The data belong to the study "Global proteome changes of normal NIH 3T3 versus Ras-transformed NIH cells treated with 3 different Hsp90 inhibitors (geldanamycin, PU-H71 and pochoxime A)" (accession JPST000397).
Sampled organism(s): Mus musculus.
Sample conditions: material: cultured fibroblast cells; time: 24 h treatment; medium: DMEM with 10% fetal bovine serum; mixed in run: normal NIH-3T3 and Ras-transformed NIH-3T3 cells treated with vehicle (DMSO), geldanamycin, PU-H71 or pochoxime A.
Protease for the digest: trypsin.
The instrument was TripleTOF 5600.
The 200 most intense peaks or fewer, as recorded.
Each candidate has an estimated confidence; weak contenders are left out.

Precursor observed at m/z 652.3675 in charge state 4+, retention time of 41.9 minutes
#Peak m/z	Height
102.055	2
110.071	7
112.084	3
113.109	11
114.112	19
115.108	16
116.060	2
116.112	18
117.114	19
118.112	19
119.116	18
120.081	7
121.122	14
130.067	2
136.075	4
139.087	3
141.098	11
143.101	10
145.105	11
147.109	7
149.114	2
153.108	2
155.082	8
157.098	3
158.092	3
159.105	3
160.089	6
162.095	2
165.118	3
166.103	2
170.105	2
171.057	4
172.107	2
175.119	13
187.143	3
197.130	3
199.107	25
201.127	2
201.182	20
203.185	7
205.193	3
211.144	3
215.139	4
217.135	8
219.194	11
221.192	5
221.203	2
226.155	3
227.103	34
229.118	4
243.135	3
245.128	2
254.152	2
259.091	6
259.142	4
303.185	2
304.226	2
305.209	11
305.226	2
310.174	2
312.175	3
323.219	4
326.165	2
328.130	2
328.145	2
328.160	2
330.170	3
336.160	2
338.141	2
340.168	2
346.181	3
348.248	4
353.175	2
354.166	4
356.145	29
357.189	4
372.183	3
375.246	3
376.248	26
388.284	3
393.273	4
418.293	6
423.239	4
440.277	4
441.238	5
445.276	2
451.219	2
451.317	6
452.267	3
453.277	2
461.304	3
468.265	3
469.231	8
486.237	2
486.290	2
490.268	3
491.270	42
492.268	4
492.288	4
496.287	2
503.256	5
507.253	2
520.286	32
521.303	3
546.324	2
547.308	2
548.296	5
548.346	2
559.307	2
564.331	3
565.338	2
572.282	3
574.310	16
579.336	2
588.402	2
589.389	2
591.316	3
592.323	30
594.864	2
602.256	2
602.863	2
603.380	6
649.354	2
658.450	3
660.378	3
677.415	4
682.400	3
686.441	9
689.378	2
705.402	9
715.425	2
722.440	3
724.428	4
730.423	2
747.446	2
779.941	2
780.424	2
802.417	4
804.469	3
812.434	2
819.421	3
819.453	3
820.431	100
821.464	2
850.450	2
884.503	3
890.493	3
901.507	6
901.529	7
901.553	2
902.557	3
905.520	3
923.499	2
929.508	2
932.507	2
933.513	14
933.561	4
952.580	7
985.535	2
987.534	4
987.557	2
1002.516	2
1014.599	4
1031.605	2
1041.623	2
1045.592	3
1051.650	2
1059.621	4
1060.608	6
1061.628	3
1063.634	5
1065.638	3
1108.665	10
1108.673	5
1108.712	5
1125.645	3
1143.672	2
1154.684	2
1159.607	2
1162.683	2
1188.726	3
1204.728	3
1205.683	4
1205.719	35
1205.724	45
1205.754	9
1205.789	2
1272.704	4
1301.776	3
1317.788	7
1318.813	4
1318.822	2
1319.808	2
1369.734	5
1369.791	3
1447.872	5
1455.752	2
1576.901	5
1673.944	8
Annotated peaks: y1 = 175.119, y3 = 423.239, y4 = 520.286, y5 = 952.580, y6 = 1051.650, y7 = 1108.673, y8 = 1205.724, y8^2 = 603.380, y9 = 1318.813, y9^3 = 440.277, y10 = 1447.872, y10^2 = 724.428, y11 = 1576.901, y12 = 1673.944, b1 = 376.248, b2 = 491.270, b3 = 592.323, b4 = 705.402, b5 = 820.431, b6 = 933.513, b8 = 1159.607, y1-17 = 158.092, y2-17 = 259.142, y4-17 = 503.256, y7-17^2 = 546.324, y8-17^2 = 594.864, y9-17 = 1301.776, y10-18^2 = 715.425, y11-18^2 = 779.941, y11-17^2 = 780.424, b3-18 = 574.310, b5-18 = 802.417, a1 = 348.248, a3 = 564.331, a4 = 677.415, a6 = 905.520, int PG = 155.082, int GV = 157.098, int TL-28 = 187.143, int PE-28 = 199.107, int LP = 211.144, int TL = 215.139, int PF-28 = 217.135, int PE = 227.103, int LD = 229.118, int EL = 243.135, int PF = 245.128, int EE = 259.091, int PEE = 356.145, imm E = 102.055, whole tag = 305.209, tag reporter = 113.109, tag reporter = 114.112, tag reporter = 115.108, tag reporter = 116.112, tag reporter = 117.114, tag reporter = 118.112, tag reporter = 119.116, tag reporter = 121.122, a3 iso1 = 565.338, y9 iso1 = 1319.808
Hits:
  [+304.2054]-ADTLDLPEELPGVK[+304.2054]PFTR: 99%
Mods: an iTRAQ 8-plex tag on the N-terminus and an iTRAQ 8-plex tag on K14
Chemical formula: C104[13C]14H192N28[15N]2O35
Calculated mass: 2605.4577 Da
Error: -6.4 ppm
Intensity explained: 57%
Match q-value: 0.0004
Taxon: Mus musculus